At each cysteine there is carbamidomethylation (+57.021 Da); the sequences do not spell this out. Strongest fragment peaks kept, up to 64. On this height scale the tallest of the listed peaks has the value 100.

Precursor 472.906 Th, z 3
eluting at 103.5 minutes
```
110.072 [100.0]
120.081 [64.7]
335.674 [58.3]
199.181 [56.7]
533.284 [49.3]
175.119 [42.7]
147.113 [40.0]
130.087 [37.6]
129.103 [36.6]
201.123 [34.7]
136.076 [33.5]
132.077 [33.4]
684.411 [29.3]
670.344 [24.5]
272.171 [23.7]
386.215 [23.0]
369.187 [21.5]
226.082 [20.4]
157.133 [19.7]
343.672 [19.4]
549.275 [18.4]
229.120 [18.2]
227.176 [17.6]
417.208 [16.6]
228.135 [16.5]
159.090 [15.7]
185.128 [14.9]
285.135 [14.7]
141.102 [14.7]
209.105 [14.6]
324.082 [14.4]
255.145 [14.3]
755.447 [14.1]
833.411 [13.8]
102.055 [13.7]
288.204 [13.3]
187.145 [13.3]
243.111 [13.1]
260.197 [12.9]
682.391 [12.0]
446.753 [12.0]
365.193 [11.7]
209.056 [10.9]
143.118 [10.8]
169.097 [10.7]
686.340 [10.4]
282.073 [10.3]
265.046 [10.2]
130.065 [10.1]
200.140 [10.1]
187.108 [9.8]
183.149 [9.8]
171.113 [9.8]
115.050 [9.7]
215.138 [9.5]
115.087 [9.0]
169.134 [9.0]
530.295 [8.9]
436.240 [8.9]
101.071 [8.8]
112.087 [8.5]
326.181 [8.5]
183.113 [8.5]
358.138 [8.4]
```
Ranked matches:
- NQDILFH[+15.9949]FNPR	leaning, 70%
Observed mass: 1415.696 Da
Ions assigned: 101.07 immonium Q; 110.07 immonium H; 112.09 immonium R-NH3; 120.08 immonium F; 175.12 y(1); 226.08 b(2)-NH3; 243.11 b(2); 255.15 y(2)-NH3; 272.17 y(2); 343.67 y(5)(2+); 358.14 b(3); 369.19 y(3)-NH3; 386.22 y(3); 417.21 y(6)(2+); 530.30 y(8)(2+); 533.28 y(4); 686.34 y(5); 833.41 y(6)

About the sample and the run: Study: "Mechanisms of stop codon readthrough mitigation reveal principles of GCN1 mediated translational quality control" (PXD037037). The study's record names Caenorhabditis elegans and Homo sapiens. The peptides come from proteins digested with trypsin. Instrument: Q Exactive HF, HCD.